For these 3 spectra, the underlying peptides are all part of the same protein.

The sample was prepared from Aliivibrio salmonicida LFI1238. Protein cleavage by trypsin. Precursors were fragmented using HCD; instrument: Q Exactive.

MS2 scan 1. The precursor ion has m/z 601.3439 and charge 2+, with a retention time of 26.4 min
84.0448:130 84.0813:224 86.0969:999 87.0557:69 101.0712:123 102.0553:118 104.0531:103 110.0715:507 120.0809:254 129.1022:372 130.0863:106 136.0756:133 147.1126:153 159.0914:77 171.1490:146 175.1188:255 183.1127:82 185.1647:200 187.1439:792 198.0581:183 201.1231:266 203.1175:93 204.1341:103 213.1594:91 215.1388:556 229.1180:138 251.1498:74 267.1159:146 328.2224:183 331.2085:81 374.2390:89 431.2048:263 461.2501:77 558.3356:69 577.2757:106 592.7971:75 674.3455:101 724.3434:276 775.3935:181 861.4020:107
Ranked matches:
- TILVTGAGDGIGK: secure
Peaks accounted for:
84.0448 130 n/a
84.0813 224 imm K-NH3
86.0969 999 imm L/I
87.0557 69 n/a
101.0712 123 n/a
102.0553 118 n/a
104.0531 103 n/a
110.0715 507 n/a
120.0809 254 n/a
129.1022 372 y1-H2O
130.0863 106 y1-NH3
136.0756 133 n/a
147.1126 153 y1
159.0914 77 n/a
171.1490 146 n/a
175.1188 255 n/a
183.1127 82 internal VT-H2O
185.1647 200 internal LV-CO
187.1439 792 a2
198.0581 183 n/a
201.1231 266 internal VT
203.1175 93 n/a
204.1341 103 y2
213.1594 91 internal LV
215.1388 556 b2
229.1180 138 n/a
251.1498 74 n/a
267.1159 146 n/a
328.2224 183 b3
331.2085 81 n/a
374.2390 89 y4
431.2048 263 n/a
461.2501 77 n/a
558.3356 69 n/a
577.2757 106 n/a
592.7971 75 n/a
674.3455 101 y8
724.3434 276 n/a
775.3935 181 y9
861.4020 107 n/a

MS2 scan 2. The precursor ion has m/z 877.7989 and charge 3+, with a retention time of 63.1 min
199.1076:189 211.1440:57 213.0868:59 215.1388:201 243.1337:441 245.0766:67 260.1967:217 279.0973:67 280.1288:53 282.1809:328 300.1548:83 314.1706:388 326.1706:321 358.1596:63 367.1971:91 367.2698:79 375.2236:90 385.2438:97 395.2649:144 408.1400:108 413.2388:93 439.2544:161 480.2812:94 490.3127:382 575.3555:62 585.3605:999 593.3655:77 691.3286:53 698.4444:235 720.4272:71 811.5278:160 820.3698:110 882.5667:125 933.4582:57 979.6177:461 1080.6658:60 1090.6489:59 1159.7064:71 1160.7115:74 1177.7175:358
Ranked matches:
- LEAVYDEIETAGYPTPAIIPLDLK: secure
Peaks accounted for:
199.1076 189 internal PT
211.1440 57 internal IP
213.0868 59 n/a
215.1388 201 a2
243.1337 441 b2
245.0766 67 internal DE
260.1967 217 y2
279.0973 67 internal YD
280.1288 53 n/a
282.1809 328 internal PAI
300.1548 83 internal EAV
314.1706 388 b3
326.1706 321 internal PLD
358.1596 63 internal DEI
367.1971 91 internal PTPA
367.2698 79 n/a
375.2236 90 y3
385.2438 97 a4
395.2649 144 internal PAII
408.1400 108 internal YDE
413.2388 93 b4
439.2544 161 internal IPLD
480.2812 94 internal PTPAI
490.3127 382 y9(2+)
575.3555 62 n/a
585.3605 999 y5
593.3655 77 internal PTPAII
691.3286 53 b6
698.4444 235 y6
720.4272 71 n/a
811.5278 160 y7
820.3698 110 b7
882.5667 125 y8
933.4582 57 b8
979.6177 461 y9
1080.6658 60 y10
1090.6489 59 n/a
1159.7064 71 y11-H2O
1160.7115 74 y11-H2O 13C
1177.7175 358 y11

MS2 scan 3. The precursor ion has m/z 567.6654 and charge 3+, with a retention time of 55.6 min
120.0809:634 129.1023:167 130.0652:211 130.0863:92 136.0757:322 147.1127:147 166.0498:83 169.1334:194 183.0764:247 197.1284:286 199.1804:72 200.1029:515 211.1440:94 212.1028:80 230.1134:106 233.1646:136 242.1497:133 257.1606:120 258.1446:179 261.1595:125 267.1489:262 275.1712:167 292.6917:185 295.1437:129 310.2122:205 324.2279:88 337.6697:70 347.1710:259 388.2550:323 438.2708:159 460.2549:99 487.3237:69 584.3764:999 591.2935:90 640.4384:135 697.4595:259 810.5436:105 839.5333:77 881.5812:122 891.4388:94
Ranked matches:
- AQFLMTQALLPVLQK: secure
Peaks accounted for:
120.0809 634 imm F
129.1023 167 y1-H2O
130.0652 211 n/a
130.0863 92 y1-NH3
136.0757 322 n/a
147.1127 147 y1
166.0498 83 n/a
169.1334 194 internal PV-CO
183.0764 247 b2-NH3
197.1284 286 internal PV
199.1804 72 n/a
200.1029 515 b2
211.1440 94 internal LP
212.1028 80 internal TQ-H2O
230.1134 106 internal TQ
233.1646 136 internal FL-CO
242.1497 133 internal LQ
257.1606 120 y2-H2O
258.1446 179 y2-NH3
261.1595 125 internal FL
267.1489 262 n/a
275.1712 167 y2
292.6917 185 y5(2+)
295.1437 129 n/a
310.2122 205 internal LPV
324.2279 88 internal LLP
337.6697 70 n/a
347.1710 259 b3
388.2550 323 y3
438.2708 159 internal PVLQ
460.2549 99 b4
487.3237 69 y4
584.3764 999 y5
591.2935 90 b5
640.4384 135 n/a
697.4595 259 y6
810.5436 105 y7
839.5333 77 n/a
881.5812 122 y8
891.4388 94 b8

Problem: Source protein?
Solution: NAD-or NADP-dependent oxidoreductase (VSAL_I1160, B6EJI2).

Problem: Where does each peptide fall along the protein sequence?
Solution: TILVTGAGDGIGK (14-26), LEAVYDEIETAGYPTPAIIPLDLK (49-72), AQFLMTQALLPVLQK (127-141).

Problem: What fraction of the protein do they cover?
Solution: They cover 21% of the protein, 52 of its 246 residues.